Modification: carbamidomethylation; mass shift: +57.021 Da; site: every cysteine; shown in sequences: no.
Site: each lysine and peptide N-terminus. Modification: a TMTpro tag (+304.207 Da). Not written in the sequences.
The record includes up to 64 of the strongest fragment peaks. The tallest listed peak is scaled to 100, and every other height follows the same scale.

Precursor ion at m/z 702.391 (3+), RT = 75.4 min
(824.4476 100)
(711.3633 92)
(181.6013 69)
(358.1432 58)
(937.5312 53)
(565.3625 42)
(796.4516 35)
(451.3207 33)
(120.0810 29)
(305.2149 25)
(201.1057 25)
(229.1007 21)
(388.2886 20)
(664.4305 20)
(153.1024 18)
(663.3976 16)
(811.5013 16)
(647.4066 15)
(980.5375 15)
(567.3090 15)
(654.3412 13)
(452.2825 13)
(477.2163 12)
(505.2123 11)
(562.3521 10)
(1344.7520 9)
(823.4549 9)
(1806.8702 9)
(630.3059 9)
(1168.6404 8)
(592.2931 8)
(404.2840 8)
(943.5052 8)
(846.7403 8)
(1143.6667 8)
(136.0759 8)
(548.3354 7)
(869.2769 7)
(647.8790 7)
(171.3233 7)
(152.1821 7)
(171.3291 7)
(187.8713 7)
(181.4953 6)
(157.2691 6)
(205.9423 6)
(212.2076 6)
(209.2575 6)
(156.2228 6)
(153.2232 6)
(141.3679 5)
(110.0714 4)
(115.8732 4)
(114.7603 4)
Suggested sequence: FDSGIIPMEFVNK
Chance of being right: 99%
Alternatives: n/a
Monoisotopic mass: 2104.1524 Da
Explained intensity: 65%
Cleavages seen: 10 of 12
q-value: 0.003
Taxon: Mus musculus
Ions assigned:
- y_1, 451.3207
- y_2, 565.3625
- y_3, 664.4305
- y_4, 811.5013
- y_7, 1168.6404
- b_1, 452.2825
- b_2, 567.3090
- b_3, 654.3412
- b_4, 711.3633
- b_5, 824.4476
- b_6, 937.5312
- y_2-NH3, 548.3354
- y_3-NH3, 647.4066
- a_5, 796.4516
- internal PM-CO, 201.1057
- internal PM, 229.1007
- internal PME, 358.1432
- internal PMEF, 505.2123
- F immonium, 120.0810
- tag ion, 305.2149

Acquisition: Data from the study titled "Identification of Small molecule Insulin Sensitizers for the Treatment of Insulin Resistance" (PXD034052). The sample originates from Mus musculus. Experimental condition: multiplex: pooled TMTpro-16plex channels of mixed experimental conditions. The peptides result from digestion with trypsin. MS/MS on Orbitrap Eclipse, fragmentation by HCD.